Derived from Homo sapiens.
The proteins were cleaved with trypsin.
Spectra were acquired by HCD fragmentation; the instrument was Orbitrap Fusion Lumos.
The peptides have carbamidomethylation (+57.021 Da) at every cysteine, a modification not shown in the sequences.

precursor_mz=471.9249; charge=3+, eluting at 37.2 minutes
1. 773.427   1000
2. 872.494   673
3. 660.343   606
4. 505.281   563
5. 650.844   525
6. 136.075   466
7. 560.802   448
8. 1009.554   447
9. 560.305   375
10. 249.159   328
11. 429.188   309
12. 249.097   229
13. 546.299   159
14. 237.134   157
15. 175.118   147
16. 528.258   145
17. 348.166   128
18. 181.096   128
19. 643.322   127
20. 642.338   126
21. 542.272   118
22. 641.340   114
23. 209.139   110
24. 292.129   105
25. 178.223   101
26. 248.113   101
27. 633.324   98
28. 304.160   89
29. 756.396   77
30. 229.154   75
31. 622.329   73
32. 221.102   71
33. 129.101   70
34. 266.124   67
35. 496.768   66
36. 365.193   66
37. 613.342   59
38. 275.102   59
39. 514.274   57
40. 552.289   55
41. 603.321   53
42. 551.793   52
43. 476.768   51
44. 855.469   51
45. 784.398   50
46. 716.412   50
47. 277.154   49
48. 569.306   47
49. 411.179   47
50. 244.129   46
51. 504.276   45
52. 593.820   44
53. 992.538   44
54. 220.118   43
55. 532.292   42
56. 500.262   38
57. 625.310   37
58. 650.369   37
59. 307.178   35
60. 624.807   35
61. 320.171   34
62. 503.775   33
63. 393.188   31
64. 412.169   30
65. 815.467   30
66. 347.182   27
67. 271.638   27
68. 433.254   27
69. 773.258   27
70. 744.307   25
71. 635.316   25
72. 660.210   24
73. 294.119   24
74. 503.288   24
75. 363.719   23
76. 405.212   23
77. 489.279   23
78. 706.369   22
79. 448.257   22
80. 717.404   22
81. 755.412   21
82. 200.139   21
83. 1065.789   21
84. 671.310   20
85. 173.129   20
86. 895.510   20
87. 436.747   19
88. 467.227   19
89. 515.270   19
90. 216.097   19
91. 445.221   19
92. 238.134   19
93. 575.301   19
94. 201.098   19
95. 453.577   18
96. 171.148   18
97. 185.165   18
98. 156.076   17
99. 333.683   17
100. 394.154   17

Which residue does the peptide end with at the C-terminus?
Residue: arginine (R).

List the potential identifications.
IYQHVINK(+114.04)ER
Posterior probability: 99%

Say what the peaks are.
136.08 imm. Y
175.12 y1
209.14 internal HV-CO
237.13 internal HV
249.16 a2
266.12 internal QH
271.64 b4++
277.15 b2
292.13 internal YQ
304.16 y2
365.19 internal QHV
405.21 b3
429.19 internal YQH
436.75 y6++
496.77 y7-NH3++
505.28 y7++
514.27 a4
528.26 internal YQHV
542.27 b4
546.30 y3
560.31 y8-H2O++
560.80 y8-NH3++
569.31 y8++
613.34 a5
641.34 b5
642.34 y4-H2O
643.32 y4-NH3
650.84 y9++
660.34 y4
755.41 y5-H2O
756.40 y5-NH3
773.43 y5
855.47 y6-NH3
872.49 y6
1009.55 y7

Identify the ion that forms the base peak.
The m/z 773.427 peak is y5, meaning the last 5 residues (INKER), charge 1+.

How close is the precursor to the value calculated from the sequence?
Theoretical m/z 471.9248; mass error +0.3 ppm.

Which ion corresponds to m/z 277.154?
The ion observed at m/z 277.154 is b2. It represents the first 2 residues (IY), charge 1+.